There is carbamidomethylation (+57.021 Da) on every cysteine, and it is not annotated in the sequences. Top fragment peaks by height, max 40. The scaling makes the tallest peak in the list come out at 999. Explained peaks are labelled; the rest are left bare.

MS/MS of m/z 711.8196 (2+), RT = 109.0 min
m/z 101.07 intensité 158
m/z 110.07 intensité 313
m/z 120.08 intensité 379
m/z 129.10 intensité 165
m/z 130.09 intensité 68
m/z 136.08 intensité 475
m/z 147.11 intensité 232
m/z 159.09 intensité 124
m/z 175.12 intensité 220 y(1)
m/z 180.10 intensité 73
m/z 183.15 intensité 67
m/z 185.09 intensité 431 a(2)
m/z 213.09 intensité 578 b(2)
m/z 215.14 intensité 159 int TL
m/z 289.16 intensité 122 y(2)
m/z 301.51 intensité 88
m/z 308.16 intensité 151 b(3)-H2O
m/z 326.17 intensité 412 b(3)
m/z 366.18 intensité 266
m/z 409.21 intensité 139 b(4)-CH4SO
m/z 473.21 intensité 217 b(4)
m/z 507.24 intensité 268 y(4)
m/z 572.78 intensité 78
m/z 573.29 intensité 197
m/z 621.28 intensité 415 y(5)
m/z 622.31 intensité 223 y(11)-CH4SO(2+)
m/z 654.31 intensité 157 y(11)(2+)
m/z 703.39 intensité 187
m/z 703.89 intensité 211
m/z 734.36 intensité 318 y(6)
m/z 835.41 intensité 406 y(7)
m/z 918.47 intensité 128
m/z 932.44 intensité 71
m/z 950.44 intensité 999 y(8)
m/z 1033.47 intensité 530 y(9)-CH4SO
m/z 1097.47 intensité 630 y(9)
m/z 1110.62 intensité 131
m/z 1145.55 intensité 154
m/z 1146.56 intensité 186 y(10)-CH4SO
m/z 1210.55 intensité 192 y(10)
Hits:
  DPLM(ox)DTLNSMNR | 99%
Mods: oxidation on M4
Elemental formula: C56H95N17O22S2
Precursor mass error: -2.3 ppm
Matched intensity: 65%
Observed mass: 1421.625 Da
Residues the ladder does not order: S9-M10

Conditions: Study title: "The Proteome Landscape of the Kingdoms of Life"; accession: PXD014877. Sample conditions: organism: Gallus gallus; fraction: high-pH fraction 7. Cleavage enzyme: trypsin. Spectra were acquired by HCD fragmentation; the instrument was Q Exactive.